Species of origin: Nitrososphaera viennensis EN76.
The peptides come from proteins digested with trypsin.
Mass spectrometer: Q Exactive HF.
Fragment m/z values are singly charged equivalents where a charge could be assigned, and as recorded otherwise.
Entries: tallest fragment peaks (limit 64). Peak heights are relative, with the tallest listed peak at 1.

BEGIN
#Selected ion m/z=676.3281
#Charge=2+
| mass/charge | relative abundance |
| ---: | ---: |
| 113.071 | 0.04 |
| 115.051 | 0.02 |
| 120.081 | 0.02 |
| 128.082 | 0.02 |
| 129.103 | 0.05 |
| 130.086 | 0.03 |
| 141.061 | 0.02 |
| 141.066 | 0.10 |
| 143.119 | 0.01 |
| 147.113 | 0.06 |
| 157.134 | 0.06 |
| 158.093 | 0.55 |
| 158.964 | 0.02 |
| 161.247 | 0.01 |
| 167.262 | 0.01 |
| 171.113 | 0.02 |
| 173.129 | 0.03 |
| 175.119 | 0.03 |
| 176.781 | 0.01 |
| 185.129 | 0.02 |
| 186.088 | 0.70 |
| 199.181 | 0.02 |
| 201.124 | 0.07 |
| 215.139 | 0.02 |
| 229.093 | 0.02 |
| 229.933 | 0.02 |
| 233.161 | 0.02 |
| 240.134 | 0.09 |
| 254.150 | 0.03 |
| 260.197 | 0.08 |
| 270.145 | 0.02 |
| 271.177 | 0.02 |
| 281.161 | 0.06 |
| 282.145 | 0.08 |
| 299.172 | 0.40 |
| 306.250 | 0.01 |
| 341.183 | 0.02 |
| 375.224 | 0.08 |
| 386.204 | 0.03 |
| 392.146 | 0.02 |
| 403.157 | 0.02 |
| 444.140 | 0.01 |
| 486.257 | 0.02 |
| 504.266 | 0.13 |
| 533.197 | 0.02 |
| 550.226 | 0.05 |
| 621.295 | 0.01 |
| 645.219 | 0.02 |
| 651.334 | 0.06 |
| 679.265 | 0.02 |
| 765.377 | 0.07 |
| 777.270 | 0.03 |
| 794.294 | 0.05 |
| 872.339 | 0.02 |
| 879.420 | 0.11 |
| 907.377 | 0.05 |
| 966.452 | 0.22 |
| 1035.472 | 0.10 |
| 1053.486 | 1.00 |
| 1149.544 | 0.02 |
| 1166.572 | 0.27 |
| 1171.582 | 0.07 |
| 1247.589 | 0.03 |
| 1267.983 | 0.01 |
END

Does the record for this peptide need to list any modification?
No, there is none to report.

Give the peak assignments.
147.113: y(1)
260.197: y(2)
375.224: y(3)
504.266: y(4)
651.334: y(5)
765.377: y(6)
879.420: y(7)
966.452: y(8)
1053.486: y(9)
1166.572: y(10)
186.088: b(2)
299.172: b(3)
386.204: b(4)
129.103: y(1)-H2O
130.086: y(1)-NH3
486.257: y(4)-H2O
1035.472: y(9)-H2O
1149.544: y(10)-NH3
281.161: b(3)-H2O
282.145: b(3)-NH3
158.093: a(2)
271.177: a(3)
157.134: int(AI-CO)
173.129: int(IS-CO)
185.129: int(AI)
201.124: int(IS)
229.093: int(NN)
392.146: int(FED)
403.157: int(SSNN)
120.081: imm F

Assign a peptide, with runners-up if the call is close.
NAISSNNFEDLK
Estimated confidence: 0.99

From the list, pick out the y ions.
y1, y2, y3, y4, y5, y6, y7, y8, y9 and y10.

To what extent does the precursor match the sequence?
The error is +0.1 ppm, given a calculated m/z of 676.3281.

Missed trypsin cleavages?
No missed cleavages.

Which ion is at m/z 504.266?
The ion observed at m/z 504.266 is y(4). It represents the last 4 residues (EDLK), charge 1+.